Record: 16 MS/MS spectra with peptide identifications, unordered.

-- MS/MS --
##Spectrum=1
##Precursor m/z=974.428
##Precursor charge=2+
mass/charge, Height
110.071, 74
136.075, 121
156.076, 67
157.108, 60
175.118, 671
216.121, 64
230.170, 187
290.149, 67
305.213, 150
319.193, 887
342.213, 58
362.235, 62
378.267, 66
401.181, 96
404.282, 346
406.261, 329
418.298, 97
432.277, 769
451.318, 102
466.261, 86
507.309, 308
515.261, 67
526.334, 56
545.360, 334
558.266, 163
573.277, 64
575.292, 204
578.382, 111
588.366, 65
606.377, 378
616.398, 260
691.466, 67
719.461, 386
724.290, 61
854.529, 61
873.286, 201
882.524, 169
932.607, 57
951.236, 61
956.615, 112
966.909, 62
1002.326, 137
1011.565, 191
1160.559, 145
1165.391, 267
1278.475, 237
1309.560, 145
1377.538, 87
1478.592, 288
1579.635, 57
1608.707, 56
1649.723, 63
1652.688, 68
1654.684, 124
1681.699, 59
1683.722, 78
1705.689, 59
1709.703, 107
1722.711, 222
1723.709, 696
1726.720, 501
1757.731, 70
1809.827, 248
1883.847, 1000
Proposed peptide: [+304.2071]-TTVLYEC[+45.9877]C[+45.9877]PGYM[+15.9949]R [fairly high, 90%]
Peak labels:
136.075: Imm-Y
157.108: y1-H2O
175.118: y1
305.213: cleaved tag
378.267: a1
406.261: b1
507.309: b2
575.292: y5-CH4SO
578.382: a3
588.366: b3-H2O
606.377: b3
691.466: a4
719.461: b4
724.290: y6-CH4SO
854.529: a5
873.286: y7-CH4SO
882.524: b5
1002.326: y8-CH4SO
1011.565: b6
1160.559: b7
1165.391: y9-CH4SO
1278.475: y10-CH4SO
1309.560: b8
1377.538: y11-CH4SO
1478.592: y12-CH4SO

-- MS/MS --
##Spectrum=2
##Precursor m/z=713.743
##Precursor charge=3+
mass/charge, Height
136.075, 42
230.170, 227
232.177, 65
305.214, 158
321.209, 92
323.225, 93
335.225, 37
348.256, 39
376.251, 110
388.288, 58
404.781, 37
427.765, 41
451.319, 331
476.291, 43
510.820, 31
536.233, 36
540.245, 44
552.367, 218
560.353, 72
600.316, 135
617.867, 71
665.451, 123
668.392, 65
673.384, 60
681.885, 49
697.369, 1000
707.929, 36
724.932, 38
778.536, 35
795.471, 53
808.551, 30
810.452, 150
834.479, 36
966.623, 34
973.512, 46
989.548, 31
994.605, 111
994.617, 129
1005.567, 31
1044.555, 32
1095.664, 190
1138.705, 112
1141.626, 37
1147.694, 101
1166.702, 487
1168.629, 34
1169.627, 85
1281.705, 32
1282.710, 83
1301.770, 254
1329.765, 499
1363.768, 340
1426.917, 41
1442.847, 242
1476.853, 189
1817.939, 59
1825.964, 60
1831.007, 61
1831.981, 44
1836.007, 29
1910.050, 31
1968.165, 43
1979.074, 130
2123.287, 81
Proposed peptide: [+304.2071]-AK[+304.2071]GETAYLPC[+45.9877]K[+304.2071] [fairly high, 90%]
Peak labels:
136.075: Imm-Y
305.214: cleaved tag
348.256: a1
376.251: b1
404.781: b2++
451.319: y1
600.316: y2
697.369: y3
808.551: b2
810.452: y4
966.623: a4
973.512: y5
994.617: b4
1044.555: y6
1095.664: b5
1138.705: a6
1166.702: b6
1301.770: a7
1329.765: b7
1442.847: b8

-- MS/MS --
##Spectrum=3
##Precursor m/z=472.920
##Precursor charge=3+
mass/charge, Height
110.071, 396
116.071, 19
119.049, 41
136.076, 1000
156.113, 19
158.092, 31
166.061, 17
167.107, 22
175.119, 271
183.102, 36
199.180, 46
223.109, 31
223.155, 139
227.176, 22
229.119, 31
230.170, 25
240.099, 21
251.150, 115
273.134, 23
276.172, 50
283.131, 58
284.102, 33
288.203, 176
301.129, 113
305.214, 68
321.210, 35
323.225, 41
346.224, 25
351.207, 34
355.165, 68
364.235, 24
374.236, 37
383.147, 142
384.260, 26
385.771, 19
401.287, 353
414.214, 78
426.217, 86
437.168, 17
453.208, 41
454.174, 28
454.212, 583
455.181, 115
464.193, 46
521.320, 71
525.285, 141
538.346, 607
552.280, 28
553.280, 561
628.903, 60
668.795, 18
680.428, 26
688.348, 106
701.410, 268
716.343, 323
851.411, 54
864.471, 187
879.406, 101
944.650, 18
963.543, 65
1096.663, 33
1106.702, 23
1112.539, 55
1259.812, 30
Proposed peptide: [+304.2071]-C[+45.9877]VYYHILR [fairly high, 90%]
Peak labels:
110.071: Imm-H
136.076: Imm-Y
158.092: y1-NH3
175.119: y1
199.180: IL-CO internal
223.155: HI-CO internal
227.176: IL internal
251.150: HI internal
273.134: YH-CO internal
288.203: y2
301.129: YH internal
305.214: cleaved tag
351.207: y5++
364.235: HIL internal
384.260: y3-NH3
401.287: y3
414.214: YHI internal
426.217: a1
454.212: b1
464.193: YYH internal
521.320: y4-NH3
525.285: a2
538.346: y4
553.280: b2
688.348: a3
701.410: y5
716.343: b3
851.411: a4
864.471: y6
879.406: b4
963.543: y7

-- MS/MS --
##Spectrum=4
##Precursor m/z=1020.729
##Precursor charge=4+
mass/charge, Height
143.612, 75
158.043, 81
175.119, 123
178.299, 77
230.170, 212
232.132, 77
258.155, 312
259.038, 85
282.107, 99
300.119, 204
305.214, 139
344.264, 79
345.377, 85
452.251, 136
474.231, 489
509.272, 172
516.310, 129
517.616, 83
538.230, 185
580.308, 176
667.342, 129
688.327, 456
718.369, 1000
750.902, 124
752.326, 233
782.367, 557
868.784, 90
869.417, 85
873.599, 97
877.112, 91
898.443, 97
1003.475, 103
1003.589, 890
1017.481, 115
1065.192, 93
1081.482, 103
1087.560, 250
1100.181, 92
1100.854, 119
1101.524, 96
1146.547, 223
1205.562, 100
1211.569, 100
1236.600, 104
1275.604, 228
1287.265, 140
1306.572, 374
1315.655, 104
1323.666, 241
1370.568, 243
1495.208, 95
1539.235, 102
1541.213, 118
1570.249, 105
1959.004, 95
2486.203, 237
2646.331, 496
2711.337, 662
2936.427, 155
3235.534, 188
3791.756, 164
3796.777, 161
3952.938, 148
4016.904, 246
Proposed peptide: [TMTpro]-M[Oxidation]GASDPSDSSDPQVAK[TMTpro]EREEEPVFDVDSEM[Oxidation]R [fairly high, 90%]
Calculated mass: 4078.8869 Da
Cleavages seen: 10 of 30
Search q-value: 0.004
Order not fixed by the main ion series: P6-D8, S9-D11, P12-D25, V26-D27, S28-M30
Peak labels:
175.119: y1
258.155: y2-CH4SO
305.214: cleaved tag
452.251: b1
474.231: y4-CH4SO
509.272: b2
516.310: b3-CH4SO
538.230: y4
580.308: b3
667.342: b4
688.327: y6-CH4SO
718.369: b5-CH4SO
752.326: y6
782.367: b5
1017.481: b8-CH4SO
1081.482: b8
1100.181: y26+++
1146.547: y10-CH4SO
1306.572: b11-CH4SO
1370.568: b11
2646.331: y20-CH4SO

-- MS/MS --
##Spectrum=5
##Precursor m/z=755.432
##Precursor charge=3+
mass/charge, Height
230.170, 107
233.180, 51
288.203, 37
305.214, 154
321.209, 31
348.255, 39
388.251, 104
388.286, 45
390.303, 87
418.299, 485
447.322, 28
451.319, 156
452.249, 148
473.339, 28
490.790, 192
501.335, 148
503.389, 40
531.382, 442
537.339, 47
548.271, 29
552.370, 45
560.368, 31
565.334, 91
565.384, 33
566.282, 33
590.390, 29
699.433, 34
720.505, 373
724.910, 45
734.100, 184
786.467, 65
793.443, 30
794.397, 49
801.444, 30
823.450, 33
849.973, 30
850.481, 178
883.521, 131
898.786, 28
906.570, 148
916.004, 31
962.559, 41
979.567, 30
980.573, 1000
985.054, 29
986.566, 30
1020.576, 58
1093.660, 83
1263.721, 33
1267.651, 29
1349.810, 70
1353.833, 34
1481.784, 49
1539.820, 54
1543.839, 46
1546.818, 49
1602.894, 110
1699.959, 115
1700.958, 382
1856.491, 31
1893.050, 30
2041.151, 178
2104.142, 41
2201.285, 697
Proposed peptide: [TMTpro]-M[Oxidation]LPPEIELDADLRK[TMTpro] [high, 99%]
Calculated mass: 2263.2743 Da
Cleavages seen: 7 of 13
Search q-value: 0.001
Order not fixed by the main ion series: P4-I6, E7-D9, A10-D11, L12-R13
Peak labels:
305.214: cleaved tag
451.319: y1
452.249: b1
501.335: b2-CH4SO
537.339: a2
565.334: b2
566.282: PPEIE internal
590.390: y2-NH3
720.505: y3
734.100: prec-CH4SO+++
793.443: y11-NH3++
850.481: y12++
906.570: y5
1263.721: y8
1602.894: y11
1699.959: y12

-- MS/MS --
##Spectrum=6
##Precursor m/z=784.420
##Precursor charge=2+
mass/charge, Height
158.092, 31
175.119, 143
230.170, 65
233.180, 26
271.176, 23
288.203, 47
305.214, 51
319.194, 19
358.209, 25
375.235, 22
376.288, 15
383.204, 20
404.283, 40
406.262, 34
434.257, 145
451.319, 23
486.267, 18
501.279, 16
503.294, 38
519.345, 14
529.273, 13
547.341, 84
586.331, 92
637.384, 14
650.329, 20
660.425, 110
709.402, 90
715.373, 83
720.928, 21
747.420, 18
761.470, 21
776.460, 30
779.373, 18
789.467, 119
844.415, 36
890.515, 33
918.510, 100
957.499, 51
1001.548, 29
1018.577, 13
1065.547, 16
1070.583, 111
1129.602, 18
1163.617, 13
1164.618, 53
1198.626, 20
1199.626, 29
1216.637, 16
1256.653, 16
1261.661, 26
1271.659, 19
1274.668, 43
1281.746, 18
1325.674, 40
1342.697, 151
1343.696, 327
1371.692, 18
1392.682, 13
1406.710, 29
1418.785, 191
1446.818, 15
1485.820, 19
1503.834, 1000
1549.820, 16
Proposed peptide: [TMTpro]-ELLEEM[Oxidation]QSLR [high, 99%]
Calculated mass: 1566.8248 Da
Cleavages seen: 9 of 9
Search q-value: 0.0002
Order not fixed by the main ion series: none
Peak labels:
158.092: y1-NH3
175.119: y1
271.176: y2-NH3
288.203: y2
305.214: cleaved tag
358.209: y3-NH3
375.235: y3
406.262: a1
434.257: b1
486.267: y4-NH3
503.294: y4
519.345: a2
547.341: b2
586.331: y5-CH4SO
650.329: y5
660.425: b3
715.373: y6-CH4SO
761.470: a4
779.373: y6
789.467: b4
844.415: y7-CH4SO
890.515: a5
918.510: b5
957.499: y8-CH4SO
1001.548: b6-CH4SO
1065.547: b6
1070.583: y9-CH4SO
1129.602: b7-CH4SO
1216.637: b8-CH4SO

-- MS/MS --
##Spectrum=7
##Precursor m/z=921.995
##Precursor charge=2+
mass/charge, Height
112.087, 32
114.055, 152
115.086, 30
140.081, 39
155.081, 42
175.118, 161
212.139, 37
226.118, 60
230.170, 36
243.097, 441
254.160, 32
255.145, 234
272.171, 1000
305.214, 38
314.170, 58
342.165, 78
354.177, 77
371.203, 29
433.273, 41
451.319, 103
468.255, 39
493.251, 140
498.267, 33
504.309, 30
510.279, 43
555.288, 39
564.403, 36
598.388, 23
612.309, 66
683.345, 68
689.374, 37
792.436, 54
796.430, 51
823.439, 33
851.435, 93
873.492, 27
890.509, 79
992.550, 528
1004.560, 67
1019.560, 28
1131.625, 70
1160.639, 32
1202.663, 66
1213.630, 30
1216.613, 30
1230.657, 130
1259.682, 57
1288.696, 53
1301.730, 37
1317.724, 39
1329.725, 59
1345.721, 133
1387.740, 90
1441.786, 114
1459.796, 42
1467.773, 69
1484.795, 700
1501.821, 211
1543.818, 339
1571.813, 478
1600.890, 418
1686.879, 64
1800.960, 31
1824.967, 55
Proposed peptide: [Acetyl]-AEVPGAQRPVLAGGPEPR [high, 99%]
Calculated mass: 1841.9748 Da
Cleavages seen: 11 of 17
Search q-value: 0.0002
Order not fixed by the main ion series: P4-R8, P9-V10, P15-E16
Peak labels:
112.087: Imm-R-NH3
114.055: b1
155.081: PG internal
175.118: y1
226.118: PGA internal
243.097: b2
254.160: y2-H2O
255.145: y2-NH3
272.171: y2
314.170: a3
342.165: b3
354.177: PGAQ internal
498.267: y4
510.279: PGAQR internal
555.288: y5
612.309: y6
683.345: y7
792.436: y16-NH3++
796.430: y8
823.439: a8
851.435: b8
992.550: y10
1131.625: y11-NH3
1160.639: b11
1259.682: y12-NH3
1288.696: b13
1317.724: a14
1329.725: y13-H2O
1345.721: b14
1387.740: y14-NH3
1484.795: y15-NH3
1501.821: y15
1543.818: a16
1571.813: b16
1600.890: y16

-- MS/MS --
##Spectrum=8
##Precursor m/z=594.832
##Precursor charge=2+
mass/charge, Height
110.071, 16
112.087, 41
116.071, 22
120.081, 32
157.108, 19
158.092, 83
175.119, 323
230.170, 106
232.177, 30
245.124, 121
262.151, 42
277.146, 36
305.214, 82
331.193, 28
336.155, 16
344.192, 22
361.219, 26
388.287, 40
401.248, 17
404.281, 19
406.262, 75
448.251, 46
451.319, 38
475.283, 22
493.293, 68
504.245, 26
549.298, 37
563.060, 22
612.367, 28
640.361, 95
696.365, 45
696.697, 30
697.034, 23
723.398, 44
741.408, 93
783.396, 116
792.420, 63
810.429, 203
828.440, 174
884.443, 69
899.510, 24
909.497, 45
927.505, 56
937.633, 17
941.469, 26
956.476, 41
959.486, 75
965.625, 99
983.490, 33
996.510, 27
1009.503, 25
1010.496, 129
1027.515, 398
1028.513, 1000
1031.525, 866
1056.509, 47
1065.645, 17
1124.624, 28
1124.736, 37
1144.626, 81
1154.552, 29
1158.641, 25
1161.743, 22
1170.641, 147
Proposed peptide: [TMTpro]-TSFTSVSR [high, 99%]
Calculated mass: 1187.6471 Da
Cleavages seen: 7 of 7
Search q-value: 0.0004
Order not fixed by the main ion series: none
Peak labels:
112.087: Imm-R-NH3
120.081: Imm-F
157.108: y1-H2O
158.092: y1-NH3
175.119: y1
245.124: y2-NH3
262.151: y2
305.214: cleaved tag
336.155: SFT internal
344.192: y3-NH3
361.219: y3
406.262: b1
448.251: y4
475.283: b2-H2O
493.293: b2
549.298: y5
612.367: a3
640.361: b3
696.365: y6
723.398: b4-H2O
741.408: b4
783.396: y7
810.429: b5-H2O
828.440: b5
899.510: a6
909.497: b6-H2O
927.505: b6

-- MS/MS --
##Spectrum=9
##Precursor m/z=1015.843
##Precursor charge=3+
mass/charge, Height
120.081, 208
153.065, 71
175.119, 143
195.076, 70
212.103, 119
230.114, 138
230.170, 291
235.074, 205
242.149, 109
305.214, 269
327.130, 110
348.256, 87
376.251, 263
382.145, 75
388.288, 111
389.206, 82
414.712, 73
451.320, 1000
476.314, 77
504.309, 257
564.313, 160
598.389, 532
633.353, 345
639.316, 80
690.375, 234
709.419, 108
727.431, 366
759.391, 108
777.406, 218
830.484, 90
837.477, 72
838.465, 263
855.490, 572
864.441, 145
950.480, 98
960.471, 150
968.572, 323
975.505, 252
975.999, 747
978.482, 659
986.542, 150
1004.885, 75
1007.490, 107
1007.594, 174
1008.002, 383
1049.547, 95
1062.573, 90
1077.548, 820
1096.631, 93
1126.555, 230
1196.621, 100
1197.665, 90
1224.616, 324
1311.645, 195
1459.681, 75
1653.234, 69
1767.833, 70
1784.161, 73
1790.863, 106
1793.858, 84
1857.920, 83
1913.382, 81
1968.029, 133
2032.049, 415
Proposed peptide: [TMTpro]-AGAEGSSNVFSM[Oxidation]FDQTQIQEFK[TMTpro] [high, 99%]
Calculated mass: 3044.5046 Da
Cleavages seen: 16 of 21
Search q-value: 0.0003
Order not fixed by the main ion series: G2-A3, M12-T16
Peak labels:
120.081: Imm-F
212.103: QT-H2O internal
230.114: QT internal
235.074: SM[Oxidation] internal
242.149: QI internal
305.214: cleaved tag
348.256: a1
376.251: b1
382.145: FSM[Oxidation] internal
451.320: y1
476.314: a3
504.309: b3
598.389: y2
633.353: b4
690.375: b5
709.419: y3-H2O
727.431: y3
759.391: b6-H2O
777.406: b6
837.477: y4-H2O
838.465: y4-NH3
855.490: y4
864.441: b7
950.480: a8
960.471: b8-H2O
968.572: y5
978.482: b8
1077.548: b9
1096.631: y6
1126.555: y16-NH3++
1196.621: a10
1224.616: b10
1311.645: b11

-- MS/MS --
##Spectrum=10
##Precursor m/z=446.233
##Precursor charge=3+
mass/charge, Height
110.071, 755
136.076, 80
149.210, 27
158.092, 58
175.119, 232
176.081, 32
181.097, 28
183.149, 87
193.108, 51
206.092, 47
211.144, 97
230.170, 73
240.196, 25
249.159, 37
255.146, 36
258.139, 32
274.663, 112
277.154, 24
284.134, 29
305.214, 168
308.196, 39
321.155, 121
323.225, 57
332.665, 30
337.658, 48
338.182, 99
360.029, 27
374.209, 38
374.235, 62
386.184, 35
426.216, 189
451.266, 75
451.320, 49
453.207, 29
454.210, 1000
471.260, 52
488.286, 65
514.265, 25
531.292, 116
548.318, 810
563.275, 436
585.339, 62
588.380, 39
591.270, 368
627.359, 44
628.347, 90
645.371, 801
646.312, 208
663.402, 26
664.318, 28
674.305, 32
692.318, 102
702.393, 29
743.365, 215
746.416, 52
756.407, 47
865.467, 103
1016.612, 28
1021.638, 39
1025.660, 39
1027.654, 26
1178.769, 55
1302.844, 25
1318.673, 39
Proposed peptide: [+304.2071]-C[+45.9877]HTPPLYR [fairly high, 90%]
Peak labels:
110.071: Imm-H
136.076: Imm-Y
158.092: y1-NH3
175.119: y1
183.149: PL-CO internal
211.144: PL internal
249.159: LY-CO internal
274.663: y4++
277.154: LY internal
305.214: cleaved tag
308.196: PPL internal
321.155: y2-NH3
337.658: b3-H2O++
338.182: y2
374.209: PLY internal
386.184: b4-H2O++
426.216: a1
451.266: y3
454.210: b1
471.260: PPLY internal
531.292: y4-NH3
548.318: y4
563.275: a2
591.270: b2
628.347: y5-NH3
645.371: y5
664.318: a3
674.305: b3-H2O
692.318: b3
746.416: y6
865.467: y7-H2O

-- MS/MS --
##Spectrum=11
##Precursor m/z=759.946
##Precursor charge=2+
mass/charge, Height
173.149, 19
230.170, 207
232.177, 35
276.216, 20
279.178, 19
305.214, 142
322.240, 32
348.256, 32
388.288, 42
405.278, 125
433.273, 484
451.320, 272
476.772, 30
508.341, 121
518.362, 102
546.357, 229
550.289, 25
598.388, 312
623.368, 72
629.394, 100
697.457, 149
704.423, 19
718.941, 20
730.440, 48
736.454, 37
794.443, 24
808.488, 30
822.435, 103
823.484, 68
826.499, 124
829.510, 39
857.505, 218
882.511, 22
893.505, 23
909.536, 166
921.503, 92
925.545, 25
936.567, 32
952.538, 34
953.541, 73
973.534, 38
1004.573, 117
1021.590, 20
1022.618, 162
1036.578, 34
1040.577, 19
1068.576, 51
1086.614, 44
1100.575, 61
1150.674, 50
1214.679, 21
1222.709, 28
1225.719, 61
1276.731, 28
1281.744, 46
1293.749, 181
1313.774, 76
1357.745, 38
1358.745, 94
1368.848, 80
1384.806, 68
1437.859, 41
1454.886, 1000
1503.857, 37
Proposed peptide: [TMTpro]-QLM[Oxidation]EVFK[TMTpro] [high, 99%]
Calculated mass: 1517.8773 Da
Cleavages seen: 6 of 6
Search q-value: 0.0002
Order not fixed by the main ion series: none
Peak labels:
305.214: cleaved tag
405.278: a1
433.273: b1
451.320: y1
518.362: a2
546.357: b2
598.388: y2
629.394: b3-CH4SO
697.457: y3
794.443: a4
808.488: y4-H2O
822.435: b4
826.499: y4
857.505: b5-CH4SO
893.505: a5
909.536: y5-CH4SO
921.503: b5
973.534: y5
1004.573: b6-CH4SO
1022.618: y6-CH4SO
1040.577: a6
1068.576: b6
1086.614: y6

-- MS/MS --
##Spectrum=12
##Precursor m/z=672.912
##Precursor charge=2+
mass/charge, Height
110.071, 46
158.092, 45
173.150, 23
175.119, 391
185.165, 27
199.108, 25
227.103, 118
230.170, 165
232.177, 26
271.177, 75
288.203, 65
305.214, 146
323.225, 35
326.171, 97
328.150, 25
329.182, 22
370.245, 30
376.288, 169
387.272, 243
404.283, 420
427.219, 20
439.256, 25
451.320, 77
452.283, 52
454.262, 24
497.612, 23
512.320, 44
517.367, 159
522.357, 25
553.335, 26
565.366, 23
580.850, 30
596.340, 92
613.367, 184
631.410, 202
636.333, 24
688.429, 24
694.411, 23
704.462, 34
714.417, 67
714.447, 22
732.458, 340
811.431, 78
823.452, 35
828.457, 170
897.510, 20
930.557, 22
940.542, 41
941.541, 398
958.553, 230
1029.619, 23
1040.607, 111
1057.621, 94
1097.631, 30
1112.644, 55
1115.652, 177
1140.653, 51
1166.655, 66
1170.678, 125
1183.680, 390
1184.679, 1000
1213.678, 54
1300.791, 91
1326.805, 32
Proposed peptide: [TMTpro]-VINTPEVLR [high, 99%]
Calculated mass: 1343.8097 Da
Cleavages seen: 7 of 8
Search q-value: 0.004
Order not fixed by the main ion series: P5-E6
Peak labels:
158.092: y1-NH3
175.119: y1
199.108: TP internal
227.103: PE internal
271.177: y2-NH3
288.203: y2
305.214: cleaved tag
326.171: PEV internal
328.150: TPE internal
329.182: INT internal
370.245: y3-NH3
376.288: a1
387.272: y3
404.283: b1
427.219: TPEV internal
439.256: PEVL internal
517.367: b2
596.340: y5-NH3
613.367: y5
631.410: b3
704.462: a4
714.417: y6
714.447: b4-H2O
732.458: b4
811.431: y7-NH3
828.457: y7
930.557: a6
940.542: b6-H2O
941.541: y8
958.553: b6
1057.621: b7

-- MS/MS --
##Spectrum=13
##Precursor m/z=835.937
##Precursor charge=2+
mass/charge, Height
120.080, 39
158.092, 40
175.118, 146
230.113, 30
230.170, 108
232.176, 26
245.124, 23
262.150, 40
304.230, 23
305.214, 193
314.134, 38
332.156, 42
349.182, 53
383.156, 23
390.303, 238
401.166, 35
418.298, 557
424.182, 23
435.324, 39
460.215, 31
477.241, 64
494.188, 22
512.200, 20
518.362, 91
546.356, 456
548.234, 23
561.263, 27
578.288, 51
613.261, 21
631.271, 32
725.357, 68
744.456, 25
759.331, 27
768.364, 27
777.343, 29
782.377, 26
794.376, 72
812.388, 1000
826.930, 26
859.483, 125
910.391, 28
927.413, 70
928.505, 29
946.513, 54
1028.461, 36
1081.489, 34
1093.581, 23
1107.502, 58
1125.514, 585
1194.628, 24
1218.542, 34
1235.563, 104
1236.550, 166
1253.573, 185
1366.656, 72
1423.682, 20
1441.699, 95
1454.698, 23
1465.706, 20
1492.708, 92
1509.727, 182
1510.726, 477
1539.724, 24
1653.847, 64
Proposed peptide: [TMTpro]-LQPTDSFTQSSR [high, 99%]
Calculated mass: 1669.8596 Da
Cleavages seen: 11 of 11
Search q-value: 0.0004
Order not fixed by the main ion series: none
Peak labels:
120.080: Imm-F
158.092: y1-NH3
175.118: y1
230.113: TQ internal
245.124: y2-NH3
262.150: y2
305.214: cleaved tag
314.134: PTD internal
332.156: y3-NH3
349.182: y3
390.303: a1
401.166: PTDS internal
418.298: b1
460.215: y4-NH3
477.241: y4
518.362: a2
546.356: b2
548.234: PTDSF internal
561.263: y5-NH3
578.288: y5
725.357: y6
744.456: b4
794.376: y7-H2O
812.388: y7
826.930: prec-H2O++
859.483: b5
910.391: y8-NH3
927.413: y8
928.505: b6-H2O
946.513: b6
1028.461: y9
1093.581: b7
1107.502: y10-H2O
1125.514: y10
1194.628: b8
1235.563: y11-H2O
1236.550: y11-NH3
1253.573: y11

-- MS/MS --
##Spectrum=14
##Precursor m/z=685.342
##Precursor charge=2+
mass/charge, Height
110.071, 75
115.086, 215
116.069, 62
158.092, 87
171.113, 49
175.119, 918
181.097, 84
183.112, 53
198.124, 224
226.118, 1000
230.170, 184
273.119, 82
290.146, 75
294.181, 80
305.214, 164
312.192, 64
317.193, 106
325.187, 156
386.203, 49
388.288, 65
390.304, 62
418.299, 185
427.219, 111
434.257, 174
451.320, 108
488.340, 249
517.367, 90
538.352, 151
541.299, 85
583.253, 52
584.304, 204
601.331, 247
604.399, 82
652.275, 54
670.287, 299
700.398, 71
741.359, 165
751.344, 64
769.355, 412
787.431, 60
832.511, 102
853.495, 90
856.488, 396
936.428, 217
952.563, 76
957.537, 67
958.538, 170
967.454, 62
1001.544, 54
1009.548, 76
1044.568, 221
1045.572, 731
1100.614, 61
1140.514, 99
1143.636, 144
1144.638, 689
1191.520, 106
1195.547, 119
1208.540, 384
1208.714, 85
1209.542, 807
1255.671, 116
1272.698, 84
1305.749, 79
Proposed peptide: [+304.2071]-EC[+45.9877]SVPTLDR [fairly high, 90%]
Peak labels:
158.092: y1-NH3
175.119: y1
273.119: y2-NH3
290.146: y2
294.181: PTL-H2O internal
305.214: cleaved tag
312.192: PTL internal
386.203: y3-NH3
427.219: PTLD internal
434.257: b1
583.253: b2
584.304: y5-NH3
601.331: y5
652.275: b3-H2O
670.287: b3
700.398: y6
741.359: a4
751.344: b4-H2O
769.355: b4
787.431: y7
936.428: y8
967.454: b6

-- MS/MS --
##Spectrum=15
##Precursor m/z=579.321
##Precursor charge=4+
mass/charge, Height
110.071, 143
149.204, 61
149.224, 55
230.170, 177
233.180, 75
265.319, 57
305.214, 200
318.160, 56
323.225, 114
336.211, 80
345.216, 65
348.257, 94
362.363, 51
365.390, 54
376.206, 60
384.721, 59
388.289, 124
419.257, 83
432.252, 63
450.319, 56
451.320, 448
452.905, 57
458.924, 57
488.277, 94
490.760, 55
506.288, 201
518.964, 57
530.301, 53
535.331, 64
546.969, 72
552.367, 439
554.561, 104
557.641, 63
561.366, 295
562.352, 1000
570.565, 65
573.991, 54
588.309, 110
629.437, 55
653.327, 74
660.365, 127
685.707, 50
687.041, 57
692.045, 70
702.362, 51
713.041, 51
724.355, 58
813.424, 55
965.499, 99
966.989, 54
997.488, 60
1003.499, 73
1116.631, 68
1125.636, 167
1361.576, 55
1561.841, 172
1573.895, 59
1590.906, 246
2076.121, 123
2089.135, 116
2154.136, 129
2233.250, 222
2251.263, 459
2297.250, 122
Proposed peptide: [TMTpro]-NSM[Oxidation]APEK[TMTpro]ENHTK[TMTpro] [high, 99%]
Calculated mass: 2313.2569 Da
Cleavages seen: 7 of 11
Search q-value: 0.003
Order not fixed by the main ion series: P5-N9
Peak labels:
110.071: Imm-H
305.214: cleaved tag
336.211: y3-H2O++
345.216: y3++
419.257: b1
451.320: y1
488.277: b2-H2O
506.288: b2
552.367: y2
588.309: b10+++
653.327: b3
660.365: b4-CH4SO
724.355: b4
813.424: b9++
1561.841: b9-CH4SO
1590.906: y8

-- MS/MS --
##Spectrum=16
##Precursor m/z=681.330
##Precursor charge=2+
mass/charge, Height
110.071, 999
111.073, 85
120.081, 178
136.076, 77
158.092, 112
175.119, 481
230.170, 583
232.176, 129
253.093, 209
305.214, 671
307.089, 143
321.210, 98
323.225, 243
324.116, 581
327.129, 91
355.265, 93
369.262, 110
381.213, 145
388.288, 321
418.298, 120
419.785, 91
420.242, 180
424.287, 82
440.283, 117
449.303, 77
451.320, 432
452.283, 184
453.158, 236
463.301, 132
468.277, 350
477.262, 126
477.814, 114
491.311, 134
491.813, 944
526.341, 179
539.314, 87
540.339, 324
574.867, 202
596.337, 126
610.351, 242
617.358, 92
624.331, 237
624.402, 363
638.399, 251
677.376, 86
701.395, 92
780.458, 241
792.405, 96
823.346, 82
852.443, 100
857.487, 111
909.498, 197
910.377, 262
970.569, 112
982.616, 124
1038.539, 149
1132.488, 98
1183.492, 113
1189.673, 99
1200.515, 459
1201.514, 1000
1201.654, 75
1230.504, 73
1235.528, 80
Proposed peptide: [+304.2071]-FSAAVEEC[+45.9877]R [fairly high, 90%]
Peak labels:
120.081: Imm-F
158.092: y1-NH3
175.119: y1
305.214: cleaved tag
307.089: y2-NH3
324.116: y2
424.287: a1
452.283: b1
453.158: y3
539.314: b2
610.351: b3
780.458: b5
823.346: y7
909.498: b6
910.377: y8
1038.539: b7

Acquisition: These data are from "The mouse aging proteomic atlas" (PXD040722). The sample analysed here came from Mus musculus. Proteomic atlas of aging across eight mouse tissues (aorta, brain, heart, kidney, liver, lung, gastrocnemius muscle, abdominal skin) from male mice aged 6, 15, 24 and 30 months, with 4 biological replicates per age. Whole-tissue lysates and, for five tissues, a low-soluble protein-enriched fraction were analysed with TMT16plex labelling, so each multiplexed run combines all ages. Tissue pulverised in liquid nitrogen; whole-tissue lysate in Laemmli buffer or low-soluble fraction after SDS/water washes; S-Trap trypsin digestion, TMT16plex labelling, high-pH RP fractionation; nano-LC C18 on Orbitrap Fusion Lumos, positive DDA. enzyme=trypsin. MS instrument: Orbitrap Fusion Lumos.